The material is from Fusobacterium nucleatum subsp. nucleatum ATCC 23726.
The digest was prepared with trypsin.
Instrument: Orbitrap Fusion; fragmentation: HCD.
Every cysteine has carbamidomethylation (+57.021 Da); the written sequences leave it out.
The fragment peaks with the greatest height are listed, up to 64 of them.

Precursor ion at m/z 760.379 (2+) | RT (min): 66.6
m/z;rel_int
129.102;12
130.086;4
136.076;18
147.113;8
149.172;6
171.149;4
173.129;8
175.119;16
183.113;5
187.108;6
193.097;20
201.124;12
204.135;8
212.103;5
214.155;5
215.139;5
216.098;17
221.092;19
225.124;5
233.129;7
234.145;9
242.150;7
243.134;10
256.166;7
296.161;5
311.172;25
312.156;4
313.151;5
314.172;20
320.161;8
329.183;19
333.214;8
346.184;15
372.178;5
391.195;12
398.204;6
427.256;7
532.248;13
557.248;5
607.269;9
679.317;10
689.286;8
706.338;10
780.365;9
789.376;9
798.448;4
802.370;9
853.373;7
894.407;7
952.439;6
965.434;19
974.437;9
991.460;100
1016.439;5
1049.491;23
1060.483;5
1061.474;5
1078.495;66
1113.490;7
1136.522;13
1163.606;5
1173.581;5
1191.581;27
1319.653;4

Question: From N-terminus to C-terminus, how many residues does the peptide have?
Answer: Number of residues: 14.

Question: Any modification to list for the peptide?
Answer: No modifications to list.

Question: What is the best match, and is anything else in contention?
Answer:
- LSQLSPNTFGEGNR (confidence 0.99)

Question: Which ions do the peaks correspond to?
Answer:
173.129  a2
175.119  y1
183.113  b2-H2O
201.124  b2
212.103  int(PN)
214.155  int(QL-CO)
216.098  int(SQ)
242.150  int(QL)
311.172  b3-H2O
312.156  b3-NH3
313.151  int(PNT)
329.183  b3
346.184  y3
532.248  y5
679.317  y6
780.365  y7
894.407  y8
974.437  y9-NH3
991.460  y9
1060.483  y10-H2O
1061.474  y10-NH3
1078.495  y10
1191.581  y11
Looks chimeric with: GYVSPYM[+15.9949]VTDSER (2+, m/z 760.34): b2 221.092, b3 320.161, y3 391.195, y5 607.269, y6 706.338, y7 853.373, y8 1016.439, y9 1113.490